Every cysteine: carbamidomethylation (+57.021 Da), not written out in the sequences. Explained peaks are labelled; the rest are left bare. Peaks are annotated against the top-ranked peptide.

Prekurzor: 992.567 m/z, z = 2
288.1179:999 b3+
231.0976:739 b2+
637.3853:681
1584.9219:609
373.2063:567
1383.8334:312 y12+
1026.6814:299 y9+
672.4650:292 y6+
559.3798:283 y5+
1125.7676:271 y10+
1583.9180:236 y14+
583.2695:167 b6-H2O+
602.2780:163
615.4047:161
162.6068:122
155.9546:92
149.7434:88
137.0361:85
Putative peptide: TEGIAEEEVQLIISVLLK [90%]
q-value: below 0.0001
Protein match: Importin N-terminal domain-containing protein (imb-3, Q9N5V3)

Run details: The specimen is from Caenorhabditis elegans. Recorded for this sample: material: whole worms; extract: tryptic digest of worm lysate. Protease for the digest: trypsin. The instrument used was Q Exactive.